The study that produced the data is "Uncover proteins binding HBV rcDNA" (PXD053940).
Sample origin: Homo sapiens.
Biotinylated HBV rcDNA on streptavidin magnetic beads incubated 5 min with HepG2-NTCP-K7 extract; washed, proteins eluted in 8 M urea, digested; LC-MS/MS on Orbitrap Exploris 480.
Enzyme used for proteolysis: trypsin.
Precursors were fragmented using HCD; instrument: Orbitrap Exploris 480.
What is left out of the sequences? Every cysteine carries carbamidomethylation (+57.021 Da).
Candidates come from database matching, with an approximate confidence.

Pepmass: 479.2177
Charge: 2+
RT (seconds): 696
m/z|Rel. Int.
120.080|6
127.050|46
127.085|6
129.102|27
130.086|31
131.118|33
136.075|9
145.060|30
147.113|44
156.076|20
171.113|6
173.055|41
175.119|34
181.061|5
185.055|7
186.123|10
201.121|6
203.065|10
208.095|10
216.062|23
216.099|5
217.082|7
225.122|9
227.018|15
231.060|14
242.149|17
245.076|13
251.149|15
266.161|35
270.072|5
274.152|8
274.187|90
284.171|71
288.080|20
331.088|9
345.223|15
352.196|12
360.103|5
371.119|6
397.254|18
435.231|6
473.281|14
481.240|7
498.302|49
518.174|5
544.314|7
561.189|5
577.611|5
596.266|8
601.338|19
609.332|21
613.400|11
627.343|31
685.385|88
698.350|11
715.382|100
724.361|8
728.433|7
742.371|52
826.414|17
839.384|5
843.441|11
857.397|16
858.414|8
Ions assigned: 147.113 is y1 +K, 284.171 is y2 +H, 397.254 is y3 +L, 498.302 is y4 +T, 627.343 is y5 +E, 742.371 is y6 +D, 857.397 is y7 +D, 216.062 is b2 +(carb)-GD, 331.088 is b3 +D, 129.102 is y1-H2O, 130.086 is y1-NH3, 266.161 is y2-H2O, 609.332 is y5-H2O, 724.361 is y6-H2O, 839.384 is y7-H2O, 352.196 is int. TLH, 360.103 is int. DDE, 481.240 is int. ETLH
Leading candidate: (carb)-GDDETLHK
Confidence: 85%
Not ruled out: none found
Chemical formula: C38H60N12O17 | Calculated monoisotopic mass: 956.4199 Da | Matched intensity: 36% | Cleavages seen: 7 of 7 | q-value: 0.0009 | Protein: Myosin-10 (MYH10, P35580) | Position in protein: 1099-1106 | Observed mass: 956.421 Da | Residues the ladder does not order: none